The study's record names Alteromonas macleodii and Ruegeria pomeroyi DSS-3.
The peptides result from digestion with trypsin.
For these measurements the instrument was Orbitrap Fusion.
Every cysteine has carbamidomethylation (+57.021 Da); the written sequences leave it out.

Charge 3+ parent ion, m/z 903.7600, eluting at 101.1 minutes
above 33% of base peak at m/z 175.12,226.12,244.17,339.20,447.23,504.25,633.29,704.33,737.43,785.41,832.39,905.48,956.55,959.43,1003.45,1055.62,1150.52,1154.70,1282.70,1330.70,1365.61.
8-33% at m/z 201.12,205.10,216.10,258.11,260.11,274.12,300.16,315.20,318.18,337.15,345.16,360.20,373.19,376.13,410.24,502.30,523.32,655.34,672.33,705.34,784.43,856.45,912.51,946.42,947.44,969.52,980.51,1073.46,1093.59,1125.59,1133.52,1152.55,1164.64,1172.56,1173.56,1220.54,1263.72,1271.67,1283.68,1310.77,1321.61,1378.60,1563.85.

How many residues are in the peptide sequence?
25 residues.

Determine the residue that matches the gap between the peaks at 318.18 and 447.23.
The gap is 129.05, which matches glutamate (E), residue mass 129.04.

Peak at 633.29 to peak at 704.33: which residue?
Observed 71.04, residue mass 71.04, matched to alanine (A).

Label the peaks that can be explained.
- 175.12: y1
- 360.20: y3
- 504.25: y5
- 633.29: y6
- 704.33: y7
- 832.39: y8
- 1003.45: y10
- 1150.52: y11
- 1365.61: y13
- 205.10: b2
- 318.18: b3
- 447.23: b4
- 672.33: b6
- 785.41: b7
- 856.45: b8
- 258.11: internal AEG
- 300.16: internal GIE
- 339.20: internal PQI
- 345.16: internal ALC
- 376.13: internal CSQ
- 410.24: internal PQIA
- 523.32: internal PQIAL

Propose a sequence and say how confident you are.
FGIEPQIALCSQSQFGNQAEGSGQR, 99%
Probably co-isolated: ATQLMVALGADPAPLPSR [z=2] - y7 737.43, y10 980.51, y11 1093.59, y12 1164.64